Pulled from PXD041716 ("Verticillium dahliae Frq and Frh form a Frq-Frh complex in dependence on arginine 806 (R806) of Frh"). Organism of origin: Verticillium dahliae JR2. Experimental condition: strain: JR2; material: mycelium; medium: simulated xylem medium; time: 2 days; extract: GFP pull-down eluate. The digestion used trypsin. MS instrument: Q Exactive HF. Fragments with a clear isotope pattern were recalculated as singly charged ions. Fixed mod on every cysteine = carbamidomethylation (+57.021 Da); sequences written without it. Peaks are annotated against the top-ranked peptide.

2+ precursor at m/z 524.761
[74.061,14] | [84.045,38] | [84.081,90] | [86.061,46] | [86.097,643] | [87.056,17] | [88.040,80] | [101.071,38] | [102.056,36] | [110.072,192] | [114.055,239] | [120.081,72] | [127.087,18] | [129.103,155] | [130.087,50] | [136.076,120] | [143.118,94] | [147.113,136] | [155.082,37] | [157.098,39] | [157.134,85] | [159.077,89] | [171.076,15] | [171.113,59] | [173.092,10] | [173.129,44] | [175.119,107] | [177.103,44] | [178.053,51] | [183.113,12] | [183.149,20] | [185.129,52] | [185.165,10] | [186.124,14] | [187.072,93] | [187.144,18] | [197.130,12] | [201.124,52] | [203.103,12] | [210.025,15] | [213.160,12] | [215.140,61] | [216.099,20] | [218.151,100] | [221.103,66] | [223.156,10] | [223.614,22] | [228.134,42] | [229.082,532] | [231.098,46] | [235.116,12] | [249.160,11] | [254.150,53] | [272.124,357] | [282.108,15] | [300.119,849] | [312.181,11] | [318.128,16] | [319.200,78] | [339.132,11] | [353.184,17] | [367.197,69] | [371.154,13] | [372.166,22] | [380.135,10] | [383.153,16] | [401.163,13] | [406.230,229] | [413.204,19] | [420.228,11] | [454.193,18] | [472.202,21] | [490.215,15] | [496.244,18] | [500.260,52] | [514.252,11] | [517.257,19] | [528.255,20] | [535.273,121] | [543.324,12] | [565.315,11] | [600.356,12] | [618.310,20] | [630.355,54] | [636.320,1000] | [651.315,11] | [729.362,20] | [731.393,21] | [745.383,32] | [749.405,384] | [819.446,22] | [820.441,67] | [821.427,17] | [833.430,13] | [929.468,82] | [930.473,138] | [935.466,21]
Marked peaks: 147.113 = y1+ +K, 218.151 = y2+ +A, 319.200 = y3+ +T, 406.230 = y4+ +S, 535.273 = y5+ +E, 636.320 = y6+ +T, 749.405 = y7+ +I, 820.441 = y8+ +A, 935.466 = y9+ +D, 114.055 = b1+ +[Acetyl]-A, 229.082 = b2+ +D, 300.119 = b3+ +A, 413.204 = b4+ +I, 514.252 = b5+ +T, 129.103 = y1-H2O+, 130.087 = y1-NH3+, 201.124 = y2-NH3+, 517.257 = y5-H2O+, 618.310 = y6-H2O+, 731.393 = y7-H2O+, 282.108 = b3-H2O+, 496.244 = b5-H2O+, 86.061 = a1+, 272.124 = a3+, 155.082 = int. TA-H2O, 157.134 = int. AI-CO, 159.077 = int. DA-CO, 173.092 = int. TA, 185.129 = int. AI, 187.072 = int. DA, 187.144 = int. IT-CO, 197.130 = int. IT-H2O, 203.103 = int. TE-CO, 215.140 = int. IT, 231.098 = int. TE, 318.128 = int. TES, 74.061 = immonium T, 84.045 = immonium E-H2O, 84.081 = immonium K-NH3, 86.097 = immonium L/I, 88.040 = immonium D, 102.056 = immonium E
Best match: [Acetyl]-ADAITESTAK - 99%
Elemental formula: C43H73N11O19
Calculated monoisotopic mass: 1047.5084 Da
Share of listed intensity explained: 75%
Backbone bonds with an ion: 9 of 9
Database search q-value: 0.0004
Precursor neutral mass: 1047.507 Da
Stretches of unproven order: none